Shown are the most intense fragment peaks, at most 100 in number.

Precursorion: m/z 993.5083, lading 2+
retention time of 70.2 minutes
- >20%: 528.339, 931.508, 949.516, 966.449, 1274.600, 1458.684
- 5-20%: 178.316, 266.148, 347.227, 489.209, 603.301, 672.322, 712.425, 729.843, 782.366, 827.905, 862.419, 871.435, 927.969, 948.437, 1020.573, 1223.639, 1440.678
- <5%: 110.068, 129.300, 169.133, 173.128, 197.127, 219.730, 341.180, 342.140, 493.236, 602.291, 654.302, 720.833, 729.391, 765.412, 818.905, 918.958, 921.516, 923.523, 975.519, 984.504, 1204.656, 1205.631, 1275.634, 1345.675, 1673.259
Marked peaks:
  528.34 y5+
  712.43 y7+
  923.52 y9+
  1020.57 y10+
  1204.66 y12+
  341.18 b3+
  654.30 b6+
  782.37 b7+
  966.45 b9+
  1274.60 b12+
  1458.68 b14+
  729.84 b14++
  827.91 b16++
  927.97 b18++
  948.44 b9-H2O+
  1440.68 b14-H2O+
  720.83 b14-H2O++
  818.91 b16-H2O++
  862.42 b17-H2O++
  918.96 b18-H2O++
  984.50 p-H2O++
  169.13 int. PV-CO
  197.13 int. PV
Rank 1: KPDPSEQPSPPNPSPVSLL
Confidence in the match: almost certain, 99%
Modified residues: none; Precursor mass error: -4.3 ppm; Matched intensity: 48%; Backbone bonds with an ion: 9 of 18; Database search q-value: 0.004; Protein's organism: Rhodotorula toruloides; Neutral mass: 1985.002 Da; Peptide ends: one end was not made by the enzyme; Order taken from the database: K1-D3, P4-E6, P8-S9, P11-N12, P13-S14, P15-V16, S17-L18

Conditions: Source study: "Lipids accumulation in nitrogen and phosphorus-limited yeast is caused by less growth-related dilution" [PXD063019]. The study's record names Yarrowia lipolytica and Rhodotorula toruloides. Enzyme: trypsin. The method of fragmentation was HCD.